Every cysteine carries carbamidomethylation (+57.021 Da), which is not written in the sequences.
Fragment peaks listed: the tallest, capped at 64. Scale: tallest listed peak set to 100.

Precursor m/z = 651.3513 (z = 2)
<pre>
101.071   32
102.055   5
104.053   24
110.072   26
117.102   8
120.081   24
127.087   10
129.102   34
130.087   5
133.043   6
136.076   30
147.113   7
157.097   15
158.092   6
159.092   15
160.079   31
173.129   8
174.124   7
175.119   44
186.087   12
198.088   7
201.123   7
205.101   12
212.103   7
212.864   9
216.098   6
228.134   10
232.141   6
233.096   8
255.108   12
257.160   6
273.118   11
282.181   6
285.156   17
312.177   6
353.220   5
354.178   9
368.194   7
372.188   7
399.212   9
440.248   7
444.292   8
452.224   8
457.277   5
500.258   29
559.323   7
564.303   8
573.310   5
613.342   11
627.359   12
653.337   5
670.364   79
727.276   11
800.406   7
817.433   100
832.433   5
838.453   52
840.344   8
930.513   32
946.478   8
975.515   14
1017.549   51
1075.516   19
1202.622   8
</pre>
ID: VGQSLFGITSHR, 0.99
Mods: none
Monoisotopic mass: 1300.6888 Da
Matched intensity: 61%
From protein: Uncharacterized protein (DPMN_009250, A0A9D4S0F2)
Taxon: Dreissena polymorpha
Neutral mass: 1300.688 Da
Ions assigned: 101.071 immonium Q; 110.072 immonium H; 120.081 immonium F; 129.102 a2; 157.097 b2; 158.092 y1-NH3; 173.129 int SL-CO; 175.119 y1; 186.087 int GQ; 198.088 int QS-H2O; 201.123 int SL; 216.098 int QS; 255.108 int GQS-H2O; 257.160 a3; 273.118 int GQS; 285.156 b3; 312.177 y2; 354.178 b4-H2O; 372.188 b4; 399.212 y3; 500.258 y4; 573.310 y10(2+); 613.342 y5; 653.337 y6-NH3; 670.364 y6; 800.406 y7-NH3; 817.433 y7; 930.513 y8; 1017.549 y9; 1202.622 y11

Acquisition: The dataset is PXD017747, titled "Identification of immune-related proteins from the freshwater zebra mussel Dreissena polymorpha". The biological material was derived from Dreissena polymorpha. Protease for the digest: trypsin. The mass spectrometer used for acquisition was Q Exactive HF.